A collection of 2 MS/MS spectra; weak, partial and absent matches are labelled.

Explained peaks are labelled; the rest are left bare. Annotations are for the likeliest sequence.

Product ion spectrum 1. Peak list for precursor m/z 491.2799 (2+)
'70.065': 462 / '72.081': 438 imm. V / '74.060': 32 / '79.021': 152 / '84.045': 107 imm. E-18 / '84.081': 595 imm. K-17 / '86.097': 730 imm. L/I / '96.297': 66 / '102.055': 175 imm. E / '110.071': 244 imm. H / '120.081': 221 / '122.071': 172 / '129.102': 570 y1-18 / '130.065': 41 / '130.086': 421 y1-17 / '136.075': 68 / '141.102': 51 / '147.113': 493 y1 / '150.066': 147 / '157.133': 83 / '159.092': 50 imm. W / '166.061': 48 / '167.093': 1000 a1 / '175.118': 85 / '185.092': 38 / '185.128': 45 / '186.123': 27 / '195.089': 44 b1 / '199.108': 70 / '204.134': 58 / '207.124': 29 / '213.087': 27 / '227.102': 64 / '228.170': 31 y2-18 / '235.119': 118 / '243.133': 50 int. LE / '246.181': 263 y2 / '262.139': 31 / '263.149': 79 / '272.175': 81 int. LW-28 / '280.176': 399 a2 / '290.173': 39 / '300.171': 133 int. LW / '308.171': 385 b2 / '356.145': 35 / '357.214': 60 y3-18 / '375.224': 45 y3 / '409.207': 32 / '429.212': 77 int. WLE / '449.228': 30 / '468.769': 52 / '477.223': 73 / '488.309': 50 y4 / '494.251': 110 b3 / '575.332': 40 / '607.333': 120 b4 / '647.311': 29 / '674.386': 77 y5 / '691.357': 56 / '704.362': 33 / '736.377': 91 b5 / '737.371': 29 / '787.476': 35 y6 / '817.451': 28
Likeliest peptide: [Carbamidomethyl]-HLWLEVK (about even, 55%) or H[Carbamidomethyl]LWLEVK (less likely, 35%)
These differ only in where the modification sits.

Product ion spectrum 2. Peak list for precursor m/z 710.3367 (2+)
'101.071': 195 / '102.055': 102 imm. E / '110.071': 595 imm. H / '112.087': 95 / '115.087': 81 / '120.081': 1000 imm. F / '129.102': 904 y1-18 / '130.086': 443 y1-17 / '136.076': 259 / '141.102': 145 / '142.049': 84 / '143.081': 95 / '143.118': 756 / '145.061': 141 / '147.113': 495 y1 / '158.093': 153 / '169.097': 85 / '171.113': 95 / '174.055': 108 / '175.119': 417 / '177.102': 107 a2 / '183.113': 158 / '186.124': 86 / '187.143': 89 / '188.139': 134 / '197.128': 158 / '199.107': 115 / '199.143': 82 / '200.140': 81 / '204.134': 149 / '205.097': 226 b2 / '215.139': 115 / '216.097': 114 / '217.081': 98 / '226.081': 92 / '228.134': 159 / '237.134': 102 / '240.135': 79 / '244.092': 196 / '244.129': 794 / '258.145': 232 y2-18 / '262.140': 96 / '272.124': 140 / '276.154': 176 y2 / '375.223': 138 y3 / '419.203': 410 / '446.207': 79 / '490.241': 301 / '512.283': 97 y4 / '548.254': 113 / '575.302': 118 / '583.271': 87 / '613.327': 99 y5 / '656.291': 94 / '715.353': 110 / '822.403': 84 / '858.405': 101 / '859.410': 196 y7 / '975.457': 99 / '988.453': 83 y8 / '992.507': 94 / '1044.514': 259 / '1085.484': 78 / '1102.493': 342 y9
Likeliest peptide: FGINEN[Deamidated]MTHVEK (more likely than not, 75%) or FGIN[Deamidated]ENMTHVEK (less likely, 10%) or anything else (less likely, 15%)
These differ only in where the modification sits.

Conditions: Derived from Escherichia coli. Proteins were subjected to digestion with trypsin. Instrument and fragmentation method: Q Exactive, HCD.